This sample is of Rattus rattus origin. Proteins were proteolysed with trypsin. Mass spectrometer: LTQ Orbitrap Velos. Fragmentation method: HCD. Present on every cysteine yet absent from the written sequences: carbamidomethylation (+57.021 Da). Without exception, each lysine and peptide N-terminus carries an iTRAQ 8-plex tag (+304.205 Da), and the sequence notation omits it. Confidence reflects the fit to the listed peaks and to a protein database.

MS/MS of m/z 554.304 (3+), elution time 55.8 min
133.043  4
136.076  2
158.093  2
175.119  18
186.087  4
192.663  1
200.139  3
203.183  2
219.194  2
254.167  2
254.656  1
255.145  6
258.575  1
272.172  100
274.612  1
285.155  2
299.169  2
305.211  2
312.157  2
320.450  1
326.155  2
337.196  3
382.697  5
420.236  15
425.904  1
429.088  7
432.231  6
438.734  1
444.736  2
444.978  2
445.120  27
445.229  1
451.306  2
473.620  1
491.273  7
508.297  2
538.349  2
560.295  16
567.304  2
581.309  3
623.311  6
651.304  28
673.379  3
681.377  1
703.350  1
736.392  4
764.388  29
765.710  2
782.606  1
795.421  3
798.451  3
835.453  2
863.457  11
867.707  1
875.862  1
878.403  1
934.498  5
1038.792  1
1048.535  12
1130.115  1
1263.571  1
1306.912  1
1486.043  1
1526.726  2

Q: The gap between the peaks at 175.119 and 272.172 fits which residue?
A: Gap: 97.053 | Match: proline (P) | Residue mass: 97.053

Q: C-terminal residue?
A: Arginine, written R.

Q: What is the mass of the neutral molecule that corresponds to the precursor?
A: Evaluating 3 × (m/z − 1.00728) gives 1659.890 Da.

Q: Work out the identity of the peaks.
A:
175.119 y1 +R
272.172 y2 +P
798.451 y7
420.236 b1 +D
491.273 b2 +A
651.304 b3 +C
764.388 b4 +L
863.457 b5 +V
934.498 b6 +A
1048.535 b7 +N
158.093 y1-17
255.145 y2-17
623.311 a3
736.392 a4
835.453 a5
186.087 internal-AN
285.155 internal-VAN
299.169 internal-ANI
133.043 Imm-C(cam)
305.211 tag ion

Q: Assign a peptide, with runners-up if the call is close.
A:
1. DACLVANILDPR (prob. 99%)

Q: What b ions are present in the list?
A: b1, b2, b3, b4, b5, b6 and b7.